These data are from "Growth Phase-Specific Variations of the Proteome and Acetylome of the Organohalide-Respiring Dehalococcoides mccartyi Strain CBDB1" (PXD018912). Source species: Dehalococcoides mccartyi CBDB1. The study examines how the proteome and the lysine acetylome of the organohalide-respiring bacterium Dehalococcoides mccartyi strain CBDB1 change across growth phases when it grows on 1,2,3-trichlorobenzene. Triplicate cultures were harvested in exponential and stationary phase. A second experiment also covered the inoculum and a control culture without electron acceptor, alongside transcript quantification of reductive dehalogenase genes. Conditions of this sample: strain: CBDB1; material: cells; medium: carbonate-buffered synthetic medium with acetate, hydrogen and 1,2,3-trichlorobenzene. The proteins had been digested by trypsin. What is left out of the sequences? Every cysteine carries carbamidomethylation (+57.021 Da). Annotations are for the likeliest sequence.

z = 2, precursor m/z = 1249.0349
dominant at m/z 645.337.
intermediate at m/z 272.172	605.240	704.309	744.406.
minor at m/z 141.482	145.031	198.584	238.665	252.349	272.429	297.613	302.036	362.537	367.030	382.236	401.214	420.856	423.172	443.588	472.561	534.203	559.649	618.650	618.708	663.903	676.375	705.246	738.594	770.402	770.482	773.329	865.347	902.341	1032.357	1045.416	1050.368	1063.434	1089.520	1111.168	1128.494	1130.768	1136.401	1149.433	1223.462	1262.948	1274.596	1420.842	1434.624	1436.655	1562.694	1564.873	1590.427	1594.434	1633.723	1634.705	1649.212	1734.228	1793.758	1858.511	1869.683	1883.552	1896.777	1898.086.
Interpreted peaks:
* 272.172 = y2
* 401.214 = y3
* 645.337 = y5
* 744.406 = y6
* 1089.520 = y9
* 1274.596 = y11
* 1434.624 = y12
* 1562.694 = y13
* 1633.723 = y14
* 1793.758 = y15
* 534.203 = b4
* 605.240 = b5
* 704.309 = b6
* 1063.434 = b9
* 1223.462 = b10
* 773.329 = y13-NH3^2+
* 1045.416 = b9-H2O
* 423.172 = int M(ox)FQ
Leading candidate: (pyro)-QM(ox)FQAVCAQCGQDTEVPFEPR
ID confidence: almost certain, 99%
Mods: cyclisation to pyroglutamate on the N-terminus and oxidation on M2
Molecular formula: C105H157N29O36S3
Calculated mass: 2496.0508 Da
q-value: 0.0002
From protein: Zinc-binding protein (cbdbB26, A0A916KMY3)
Location: 68-88
Residues whose order the peaks leave open: Q1-Q4, G11-Q12, D13-E15, P17-F18, P20-R21